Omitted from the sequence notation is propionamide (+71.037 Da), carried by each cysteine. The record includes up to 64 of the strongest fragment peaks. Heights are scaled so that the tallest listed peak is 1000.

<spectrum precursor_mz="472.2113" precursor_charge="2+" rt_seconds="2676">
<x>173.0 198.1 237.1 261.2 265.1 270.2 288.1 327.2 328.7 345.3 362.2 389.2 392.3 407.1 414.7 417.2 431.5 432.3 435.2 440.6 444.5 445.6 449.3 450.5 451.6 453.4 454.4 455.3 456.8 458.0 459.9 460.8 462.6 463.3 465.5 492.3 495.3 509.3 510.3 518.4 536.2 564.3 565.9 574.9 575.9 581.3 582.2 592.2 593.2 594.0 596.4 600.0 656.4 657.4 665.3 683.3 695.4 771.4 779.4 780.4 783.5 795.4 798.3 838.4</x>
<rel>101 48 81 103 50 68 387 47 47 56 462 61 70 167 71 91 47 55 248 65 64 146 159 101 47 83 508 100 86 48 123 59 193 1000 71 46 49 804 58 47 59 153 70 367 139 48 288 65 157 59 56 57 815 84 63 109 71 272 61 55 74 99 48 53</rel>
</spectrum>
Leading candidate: DGDFFTNK
Conf.: 99%
Also possible: none
PTMs: none; Calculated monoisotopic mass: 942.4083 Da; Share of listed intensity explained: 57%; Bond coverage: 6 of 7; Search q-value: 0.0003; Protein match: 2,3-bisphosphoglycerate-independent phosphoglycerate mutase (gpmI, Q181T7); Position in protein: 88-95; Species: Clostridioides difficile; Order not shown by the fragments: N7-K8
Fragment ions: 173.0 (b2) | 261.2 (y2) | 270.2 (b3-H2O) | 288.1 (b3) | 328.7 (y5++) | 345.3 (y3-NH3) | 362.2 (y3) | 414.7 (y7++) | 417.2 (b4-H2O) | 435.2 (b4) | 463.3 (p-H2O++) | 492.3 (y4-NH3) | 509.3 (y4) | 510.3 (y4 isotope) | 564.3 (b5-H2O) | 582.2 (b5) | 656.4 (y5) | 657.4 (y5 isotope) | 665.3 (b6-H2O) | 683.3 (b6) | 771.4 (y6) | 779.4 (b7-H2O)

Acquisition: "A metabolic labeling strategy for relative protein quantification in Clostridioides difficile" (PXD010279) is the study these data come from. Source organism: Clostridioides difficile 630. Proteolytic enzyme: trypsin. Spectra were recorded on LTQ Orbitrap Velos using CID fragmentation. Fragment masses are of low resolution, good to about 0.5 m/z.